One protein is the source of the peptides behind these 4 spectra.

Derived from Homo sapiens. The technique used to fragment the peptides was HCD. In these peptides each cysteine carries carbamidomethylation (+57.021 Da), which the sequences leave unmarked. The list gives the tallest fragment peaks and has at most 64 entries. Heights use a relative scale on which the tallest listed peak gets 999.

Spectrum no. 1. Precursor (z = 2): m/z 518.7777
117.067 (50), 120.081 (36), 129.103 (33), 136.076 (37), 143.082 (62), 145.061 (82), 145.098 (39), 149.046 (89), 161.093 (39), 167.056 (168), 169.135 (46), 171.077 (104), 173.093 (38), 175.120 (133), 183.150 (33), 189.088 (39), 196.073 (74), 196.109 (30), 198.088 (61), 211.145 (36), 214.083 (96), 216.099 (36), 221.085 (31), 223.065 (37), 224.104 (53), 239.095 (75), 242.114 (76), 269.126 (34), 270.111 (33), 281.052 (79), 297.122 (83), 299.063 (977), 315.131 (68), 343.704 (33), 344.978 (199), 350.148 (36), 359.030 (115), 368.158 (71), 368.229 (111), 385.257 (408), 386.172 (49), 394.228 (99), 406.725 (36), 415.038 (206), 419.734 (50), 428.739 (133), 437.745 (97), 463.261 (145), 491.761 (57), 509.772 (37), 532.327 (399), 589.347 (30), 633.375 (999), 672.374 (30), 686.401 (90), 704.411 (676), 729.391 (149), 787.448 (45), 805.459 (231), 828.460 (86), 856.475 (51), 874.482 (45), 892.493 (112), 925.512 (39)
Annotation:
- 175.12: y1 +R
- 385.26: y3 +PL
- 532.33: y4 +F
- 633.38: y5 +T
- 704.41: y6 +A
- 805.46: y7 +T
- 892.49: y8 +S
- 145.06: b2 +GS
- 368.23: y3-NH3
- 686.40: y6-H2O
- 343.70: y6-H2O^2
- 787.45: y7-H2O
- 394.23: y7-H2O^2
- 874.48: y8-H2O
- 437.75: y8-H2O^2
- 214.08: b3-H2O
- 315.13: b4-H2O
- 386.17: b5-H2O
- 117.07: a2
- 509.77: p-H2O^2
- 145.10: int TA-CO
- 161.09: int ST-CO
- 171.08: int ST-H2O
- 173.09: int TA
- 183.15: int PL-CO
- 189.09: int ST
- 211.15: int PL
- 120.08: immonium F
Plausible peptides:
1. GSSTATFPLR (0.99)

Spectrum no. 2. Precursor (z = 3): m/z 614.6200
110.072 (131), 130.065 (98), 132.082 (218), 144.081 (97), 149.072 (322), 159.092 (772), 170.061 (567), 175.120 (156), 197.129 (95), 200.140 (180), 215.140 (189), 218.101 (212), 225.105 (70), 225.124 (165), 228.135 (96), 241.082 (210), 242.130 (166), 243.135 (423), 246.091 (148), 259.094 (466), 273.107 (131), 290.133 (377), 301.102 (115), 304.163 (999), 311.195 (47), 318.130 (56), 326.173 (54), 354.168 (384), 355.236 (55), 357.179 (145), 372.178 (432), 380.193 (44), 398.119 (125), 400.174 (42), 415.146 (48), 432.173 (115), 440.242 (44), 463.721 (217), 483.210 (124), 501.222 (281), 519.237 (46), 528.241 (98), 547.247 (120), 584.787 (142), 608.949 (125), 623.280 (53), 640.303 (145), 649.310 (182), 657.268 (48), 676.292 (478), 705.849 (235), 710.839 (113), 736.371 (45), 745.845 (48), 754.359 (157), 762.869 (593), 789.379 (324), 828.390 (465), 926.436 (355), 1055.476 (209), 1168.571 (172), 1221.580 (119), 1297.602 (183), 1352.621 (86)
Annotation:
- 175.12: y1 +R
- 304.16: y2 +E
- 547.25: y4 +QD
- 676.29: y5 +E
- 789.38: y6 +I
- 926.44: y7 +H
- 463.72: y7^2
- 1055.48: y8 +E
- 528.24: y8^2
- 1168.57: y9 +L
- 584.79: y9^2
- 1297.60: y10 +E
- 649.31: y10^2
- 705.85: y11^2 +I
- 762.87: y12^2 +N
- 828.39: y13^2 +M
- 318.13: b2 +WM
- 432.17: b3 +N
- 519.24: y8-H2O^2
- 640.30: y10-H2O^2
- 754.36: y12-NH3^2
- 415.15: b3-NH3
- 657.27: b5-NH3
- 290.13: a2
- 608.95: p-NH3^3
- 200.14: int NI-CO
- 215.14: int IE-CO
- 225.12: int IE-H2O
- 228.14: int NI
- 243.14: int IE
- 246.09: int MN
- 354.17: int ELE-H2O
- 357.18: int NIE
- 372.18: int ELE
- 380.19: int LEH
- 110.07: immonium H
- 159.09: immonium W
Plausible peptides:
1. WMNIELEHIEQDER (0.90)

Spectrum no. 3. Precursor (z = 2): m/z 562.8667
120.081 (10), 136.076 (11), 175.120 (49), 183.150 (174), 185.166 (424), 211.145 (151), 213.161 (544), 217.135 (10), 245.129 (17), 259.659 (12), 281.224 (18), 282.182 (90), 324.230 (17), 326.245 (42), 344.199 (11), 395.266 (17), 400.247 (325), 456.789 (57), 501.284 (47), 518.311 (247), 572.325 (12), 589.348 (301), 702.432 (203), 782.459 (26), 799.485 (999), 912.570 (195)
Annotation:
- 175.12: y1 +R
- 518.31: y4 +PFV
- 589.35: y5 +A
- 702.43: y6 +L
- 799.49: y7 +P
- 400.25: y7^2
- 912.57: y8 +L
- 456.79: y8^2
- 213.16: b2 +VI
- 326.25: b3 +L
- 501.28: y4-NH3
- 572.33: y5-NH3
- 782.46: y7-NH3
- 185.17: a2
- 183.15: int LP-CO
- 211.15: int LP
- 217.14: int PF-CO
- 245.13: int PF
- 282.18: int PLA
- 324.23: int ILP
- 344.20: int PFV
- 395.27: int LPLA
- 120.08: immonium F
Plausible peptides:
1. VILPLAPFVR (0.99)

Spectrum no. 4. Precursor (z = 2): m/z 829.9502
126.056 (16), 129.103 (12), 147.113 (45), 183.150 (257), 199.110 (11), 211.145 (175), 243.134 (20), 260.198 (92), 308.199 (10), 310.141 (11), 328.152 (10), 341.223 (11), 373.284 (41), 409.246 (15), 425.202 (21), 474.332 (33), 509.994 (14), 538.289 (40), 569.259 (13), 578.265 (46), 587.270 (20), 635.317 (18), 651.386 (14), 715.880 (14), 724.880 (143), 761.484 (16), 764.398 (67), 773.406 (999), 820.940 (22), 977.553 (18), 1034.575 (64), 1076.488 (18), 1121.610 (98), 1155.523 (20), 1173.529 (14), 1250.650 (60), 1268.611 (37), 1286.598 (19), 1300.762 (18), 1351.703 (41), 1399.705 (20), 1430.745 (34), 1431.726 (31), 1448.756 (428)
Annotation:
- 147.11: y1 +K
- 260.20: y2 +L
- 373.28: y3 +I
- 474.33: y4 +T
- 761.48: y7 +SSI
- 977.55: y9 +SE
- 1034.58: y10 +G
- 1121.61: y11 +S
- 1250.65: y12 +E
- 1351.70: y13 +T
- 1448.76: y14 +P
- 724.88: y14^2
- 773.41: y15^2 +P
- 211.15: b2 +LP
- 308.20: b3 +P
- 409.25: b4 +T
- 538.29: b5 +E
- 1399.71: b14
- 129.10: y1-H2O
- 1430.75: y14-H2O
- 1431.73: y14-NH3
- 715.88: y14-H2O^2
- 764.40: y15-H2O^2
- 1268.61: b13-H2O
- 183.15: a2
- 820.94: p-H2O^2
- 199.11: int PT
- 310.14: int PTE-H2O
- 328.15: int PTE
- 425.20: int PPTE
- 569.26: int PPTESG
Plausible peptides:
1. LPPTESGSESSITILK (0.99)

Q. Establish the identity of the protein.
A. Neural cell adhesion molecule L1-like protein (CHL1, O00533).

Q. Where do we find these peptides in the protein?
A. WMNIELEHIEQDER (166-179), LPPTESGSESSITILK (239-254), VILPLAPFVR (672-681), GSSTATFPLR (1198-1207).

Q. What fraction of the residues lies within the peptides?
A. The protein has 1208 residues and they cover 50 of them (4%).